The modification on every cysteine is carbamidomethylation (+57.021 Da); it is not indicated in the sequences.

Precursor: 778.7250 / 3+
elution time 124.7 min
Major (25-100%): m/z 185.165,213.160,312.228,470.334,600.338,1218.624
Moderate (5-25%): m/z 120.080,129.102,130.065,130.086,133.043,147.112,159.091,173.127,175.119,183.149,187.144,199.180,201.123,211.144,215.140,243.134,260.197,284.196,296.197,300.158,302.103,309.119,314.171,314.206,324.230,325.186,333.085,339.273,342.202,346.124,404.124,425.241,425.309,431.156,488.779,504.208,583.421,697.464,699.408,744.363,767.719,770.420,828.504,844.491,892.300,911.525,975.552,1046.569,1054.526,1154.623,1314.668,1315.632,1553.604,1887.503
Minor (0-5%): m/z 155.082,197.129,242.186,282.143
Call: VLVITEDWCGDAM[+15.9949]MNLPILK
Confidence: 0.50
Close rivals: VLVITEDWCGDAMM[+15.9949]NLPILK (prob. 0.50)
Peaks accounted for under the best match: y1-H2O+ 129.10 | y1-NH3+ 130.09 | immonium C(cam) 133.04 | y1+ 147.11 | immonium W 159.09 | int LP-CO 183.15 | a2+ 185.17 | y3++ 187.14 | int IT-H2O 197.13 | int LP 211.14 | b2+ 213.16 | int IT 215.14 | y2-H2O+ 242.19 | y2+ 260.20 | int VIT-H2O 296.20 | b3+ 312.23 | int VIT 314.21 | int LPI 324.23 | int NLP 325.19 | int CGD 333.09 | int TED 346.12 | int CGDA 404.12 | b4+ 425.31 | int EDW 431.16 | y4+ 470.33 | y5+ 583.42 | y6+ 697.46 | b7+ 770.42 | y7+ 828.50 | y8+ 975.55 | y9+ 1046.57 | y11-CH4SO+ 1154.62 | y11+ 1218.62

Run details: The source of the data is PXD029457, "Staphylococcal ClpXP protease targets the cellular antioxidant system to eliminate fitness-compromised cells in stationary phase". Derived from Staphylococcus aureus. The proteins were cleaved with trypsin. Spectra were acquired on Orbitrap Fusion Lumos.